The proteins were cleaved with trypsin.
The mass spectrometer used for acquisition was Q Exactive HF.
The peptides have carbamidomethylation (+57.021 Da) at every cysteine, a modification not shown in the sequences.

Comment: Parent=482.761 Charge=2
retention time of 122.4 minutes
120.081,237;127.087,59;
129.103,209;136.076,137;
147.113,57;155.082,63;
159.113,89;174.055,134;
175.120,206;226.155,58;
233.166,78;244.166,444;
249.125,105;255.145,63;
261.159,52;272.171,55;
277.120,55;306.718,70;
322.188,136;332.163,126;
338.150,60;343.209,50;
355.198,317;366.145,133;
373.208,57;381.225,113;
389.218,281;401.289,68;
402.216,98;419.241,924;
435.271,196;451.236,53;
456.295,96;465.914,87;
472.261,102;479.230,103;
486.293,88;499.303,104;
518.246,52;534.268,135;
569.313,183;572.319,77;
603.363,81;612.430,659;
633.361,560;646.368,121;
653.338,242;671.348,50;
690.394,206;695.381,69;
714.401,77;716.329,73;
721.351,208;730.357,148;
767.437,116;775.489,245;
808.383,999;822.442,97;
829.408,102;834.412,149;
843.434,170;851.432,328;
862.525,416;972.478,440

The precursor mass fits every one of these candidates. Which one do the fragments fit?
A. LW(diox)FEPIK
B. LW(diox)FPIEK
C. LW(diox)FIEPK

The answer is LW(diox)FIEPK, option C. Matching the b and y ions to the spectrum gives 6 for A, 6 for B and 9 for C.

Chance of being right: 90%
Peak annotations:
120.081	Imm-F
129.103	y1-H2O
147.113	y1
226.155	y2-H2O
244.166	y2
332.163	b2
355.198	y3-H2O
373.208	y3
451.236	a3
479.230	b3
486.293	y4
633.361	y5
721.351	b5
834.412	y6-NH3
851.432	y6